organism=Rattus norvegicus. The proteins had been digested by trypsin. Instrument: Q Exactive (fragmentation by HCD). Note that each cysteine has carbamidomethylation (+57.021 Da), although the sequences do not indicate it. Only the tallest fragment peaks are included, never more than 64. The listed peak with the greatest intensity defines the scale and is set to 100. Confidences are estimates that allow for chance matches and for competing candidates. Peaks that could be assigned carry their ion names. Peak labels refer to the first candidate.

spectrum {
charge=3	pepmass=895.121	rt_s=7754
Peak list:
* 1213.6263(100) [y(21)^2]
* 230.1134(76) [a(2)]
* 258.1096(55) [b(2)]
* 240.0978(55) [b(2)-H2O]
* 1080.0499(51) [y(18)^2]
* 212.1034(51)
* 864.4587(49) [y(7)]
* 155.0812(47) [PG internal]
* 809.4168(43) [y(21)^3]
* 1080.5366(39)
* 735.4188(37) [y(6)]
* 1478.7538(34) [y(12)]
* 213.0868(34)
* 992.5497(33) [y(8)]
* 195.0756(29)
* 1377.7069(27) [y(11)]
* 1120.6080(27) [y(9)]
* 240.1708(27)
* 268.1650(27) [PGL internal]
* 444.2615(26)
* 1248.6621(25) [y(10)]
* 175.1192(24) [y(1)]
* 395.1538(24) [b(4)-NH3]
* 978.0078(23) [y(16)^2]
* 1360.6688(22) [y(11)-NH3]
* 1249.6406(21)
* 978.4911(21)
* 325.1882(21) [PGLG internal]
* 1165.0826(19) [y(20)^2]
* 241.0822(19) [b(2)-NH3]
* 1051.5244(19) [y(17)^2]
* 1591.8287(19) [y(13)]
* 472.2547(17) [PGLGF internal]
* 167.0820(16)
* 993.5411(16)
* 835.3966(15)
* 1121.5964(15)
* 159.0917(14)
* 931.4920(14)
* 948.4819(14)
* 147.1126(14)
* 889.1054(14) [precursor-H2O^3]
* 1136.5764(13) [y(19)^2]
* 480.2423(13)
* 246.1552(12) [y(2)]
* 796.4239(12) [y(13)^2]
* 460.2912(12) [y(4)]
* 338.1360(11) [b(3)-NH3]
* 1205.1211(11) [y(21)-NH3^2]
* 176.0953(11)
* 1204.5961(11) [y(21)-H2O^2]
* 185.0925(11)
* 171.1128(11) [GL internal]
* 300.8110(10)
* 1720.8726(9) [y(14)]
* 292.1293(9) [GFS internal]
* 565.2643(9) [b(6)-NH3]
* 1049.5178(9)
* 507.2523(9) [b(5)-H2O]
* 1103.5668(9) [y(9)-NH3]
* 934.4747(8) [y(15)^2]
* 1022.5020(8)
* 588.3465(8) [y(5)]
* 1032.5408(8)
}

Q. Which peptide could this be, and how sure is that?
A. QEPGLGFSFELTEQQKEFQTIAR - 99%